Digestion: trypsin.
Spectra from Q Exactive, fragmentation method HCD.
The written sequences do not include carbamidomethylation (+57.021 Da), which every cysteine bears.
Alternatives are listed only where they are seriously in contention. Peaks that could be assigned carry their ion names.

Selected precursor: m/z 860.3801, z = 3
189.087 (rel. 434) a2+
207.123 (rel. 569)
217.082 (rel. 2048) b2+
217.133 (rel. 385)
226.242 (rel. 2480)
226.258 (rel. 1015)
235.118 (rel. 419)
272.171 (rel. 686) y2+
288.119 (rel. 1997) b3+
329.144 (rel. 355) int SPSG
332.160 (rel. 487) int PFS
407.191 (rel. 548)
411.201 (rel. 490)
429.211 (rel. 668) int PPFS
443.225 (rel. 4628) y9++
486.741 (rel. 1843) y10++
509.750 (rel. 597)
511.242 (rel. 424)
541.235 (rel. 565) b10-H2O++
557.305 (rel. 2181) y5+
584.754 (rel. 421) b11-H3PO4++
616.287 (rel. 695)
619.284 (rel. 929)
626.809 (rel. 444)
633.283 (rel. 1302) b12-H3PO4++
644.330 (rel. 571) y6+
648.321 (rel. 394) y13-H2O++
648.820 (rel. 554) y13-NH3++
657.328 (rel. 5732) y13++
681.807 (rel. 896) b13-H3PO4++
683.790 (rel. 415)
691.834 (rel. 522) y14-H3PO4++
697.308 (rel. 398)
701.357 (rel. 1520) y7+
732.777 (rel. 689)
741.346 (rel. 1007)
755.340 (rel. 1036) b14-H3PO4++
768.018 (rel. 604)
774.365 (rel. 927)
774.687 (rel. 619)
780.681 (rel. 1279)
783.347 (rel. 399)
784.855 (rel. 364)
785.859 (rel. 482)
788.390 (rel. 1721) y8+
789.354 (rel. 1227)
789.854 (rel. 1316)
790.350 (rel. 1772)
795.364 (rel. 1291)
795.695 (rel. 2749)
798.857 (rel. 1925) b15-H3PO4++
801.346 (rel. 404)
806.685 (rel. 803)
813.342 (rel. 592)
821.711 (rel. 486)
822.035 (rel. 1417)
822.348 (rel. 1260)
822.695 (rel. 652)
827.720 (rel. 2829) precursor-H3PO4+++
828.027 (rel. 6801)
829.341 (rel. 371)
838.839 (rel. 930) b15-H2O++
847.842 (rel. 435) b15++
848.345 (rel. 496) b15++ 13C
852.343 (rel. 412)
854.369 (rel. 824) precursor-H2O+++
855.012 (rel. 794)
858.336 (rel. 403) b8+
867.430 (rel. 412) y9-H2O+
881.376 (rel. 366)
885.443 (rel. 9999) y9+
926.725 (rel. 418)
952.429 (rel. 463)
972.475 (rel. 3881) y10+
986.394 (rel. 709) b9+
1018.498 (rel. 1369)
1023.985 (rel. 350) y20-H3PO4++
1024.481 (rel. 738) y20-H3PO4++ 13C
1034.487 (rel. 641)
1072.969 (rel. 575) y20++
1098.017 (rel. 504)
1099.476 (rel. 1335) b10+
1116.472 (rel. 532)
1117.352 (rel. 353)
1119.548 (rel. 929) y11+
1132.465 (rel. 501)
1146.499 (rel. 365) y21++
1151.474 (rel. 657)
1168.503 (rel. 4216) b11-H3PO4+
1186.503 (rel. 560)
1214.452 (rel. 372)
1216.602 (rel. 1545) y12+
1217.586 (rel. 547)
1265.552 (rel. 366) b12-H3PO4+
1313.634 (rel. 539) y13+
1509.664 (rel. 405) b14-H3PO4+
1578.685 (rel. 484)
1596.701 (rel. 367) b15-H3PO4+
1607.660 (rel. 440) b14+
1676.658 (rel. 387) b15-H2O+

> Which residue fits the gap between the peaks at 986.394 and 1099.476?
Difference 113.082, in line with leucine or isoleucine (L/I) (residue mass 113.084).

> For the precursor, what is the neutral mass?
That works out to 2578.118 Da: (m/z − 1.00728) × 3.

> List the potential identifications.
- TDAFGDNHQLS(+79.97)PPFSPSGSPSTPR, 99%

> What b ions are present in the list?
b2, b3, b8, b9, b10, b14 and b15.

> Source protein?
Autophagy-related protein 13a (ATG13A, Q9SCK0), residues 327 to 350; the same sequence is also encoded elsewhere (other genes: 4).

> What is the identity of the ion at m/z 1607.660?
m/z 1607.660 is assigned as b14+, that is, the first 14 residues (TDAFGDNHQLSPPF), charge 1+.